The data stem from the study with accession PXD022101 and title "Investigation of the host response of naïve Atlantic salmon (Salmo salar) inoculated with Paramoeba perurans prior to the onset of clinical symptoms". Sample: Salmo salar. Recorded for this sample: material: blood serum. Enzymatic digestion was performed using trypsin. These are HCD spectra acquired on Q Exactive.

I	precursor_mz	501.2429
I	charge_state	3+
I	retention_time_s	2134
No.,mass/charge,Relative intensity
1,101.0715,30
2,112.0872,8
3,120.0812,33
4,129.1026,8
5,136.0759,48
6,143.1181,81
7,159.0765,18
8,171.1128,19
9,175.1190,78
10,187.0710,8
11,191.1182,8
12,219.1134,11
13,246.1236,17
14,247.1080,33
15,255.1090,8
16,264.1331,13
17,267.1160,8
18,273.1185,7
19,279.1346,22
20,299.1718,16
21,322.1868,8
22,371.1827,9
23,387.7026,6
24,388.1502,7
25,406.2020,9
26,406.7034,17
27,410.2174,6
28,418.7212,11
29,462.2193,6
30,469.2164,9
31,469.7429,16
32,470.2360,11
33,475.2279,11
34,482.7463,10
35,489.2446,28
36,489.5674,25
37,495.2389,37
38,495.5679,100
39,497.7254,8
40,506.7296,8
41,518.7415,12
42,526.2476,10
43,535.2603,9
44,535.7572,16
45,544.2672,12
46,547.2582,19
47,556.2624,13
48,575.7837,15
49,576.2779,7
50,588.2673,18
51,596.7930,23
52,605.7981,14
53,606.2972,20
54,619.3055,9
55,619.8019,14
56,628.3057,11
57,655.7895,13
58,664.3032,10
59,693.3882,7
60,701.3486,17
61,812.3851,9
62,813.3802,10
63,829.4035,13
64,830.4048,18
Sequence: not identified